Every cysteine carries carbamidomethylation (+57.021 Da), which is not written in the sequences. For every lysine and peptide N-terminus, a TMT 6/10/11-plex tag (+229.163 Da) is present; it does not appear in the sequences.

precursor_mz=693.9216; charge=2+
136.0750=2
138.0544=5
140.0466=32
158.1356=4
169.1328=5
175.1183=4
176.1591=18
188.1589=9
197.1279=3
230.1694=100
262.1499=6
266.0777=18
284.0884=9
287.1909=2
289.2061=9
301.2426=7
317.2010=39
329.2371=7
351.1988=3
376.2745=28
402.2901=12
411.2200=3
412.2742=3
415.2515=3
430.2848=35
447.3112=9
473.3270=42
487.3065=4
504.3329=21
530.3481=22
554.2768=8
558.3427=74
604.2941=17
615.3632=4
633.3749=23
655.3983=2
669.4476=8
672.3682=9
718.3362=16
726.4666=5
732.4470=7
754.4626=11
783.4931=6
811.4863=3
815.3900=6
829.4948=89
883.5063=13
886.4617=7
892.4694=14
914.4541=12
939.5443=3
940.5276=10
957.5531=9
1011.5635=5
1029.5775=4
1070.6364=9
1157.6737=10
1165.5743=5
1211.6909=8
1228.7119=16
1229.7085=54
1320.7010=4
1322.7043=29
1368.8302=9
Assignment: SLQPVEQK - 0.99
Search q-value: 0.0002 | Organism: Nematostella vectensis
Peak assignments: [(169.1328, "int(PV-CO)"), (197.1279, "int(PV)"), (230.1694, "cleaved tag"), (289.2061, "a1"), (317.2010, "b1"), (376.2745, "y1"), (402.2901, "a2"), (412.2742, "b2-H2O"), (415.2515, "y5^2"), (430.2848, "b2"), (487.3065, "y2-NH3"), (504.3329, "y2"), (530.3481, "a3"), (558.3427, "b3"), (615.3632, "y3-H2O"), (633.3749, "y3"), (655.3983, "b4"), (726.4666, "a5"), (732.4470, "y4"), (754.4626, "b5"), (811.4863, "y5-H2O"), (829.4948, "y5"), (883.5063, "b6"), (939.5443, "y6-H2O"), (940.5276, "y6-NH3"), (957.5531, "y6"), (1011.5635, "b7"), (1070.6364, "y7")]

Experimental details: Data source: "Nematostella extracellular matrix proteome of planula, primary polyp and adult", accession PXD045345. Species of origin: Nematostella vectensis. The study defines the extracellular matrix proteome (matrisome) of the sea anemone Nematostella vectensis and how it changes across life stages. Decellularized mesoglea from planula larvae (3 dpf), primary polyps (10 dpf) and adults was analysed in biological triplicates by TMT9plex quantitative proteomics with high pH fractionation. Sample details: material: decellularized mesoglea (extracellular matrix). Proteolytic enzyme: trypsin. The data come from Q Exactive.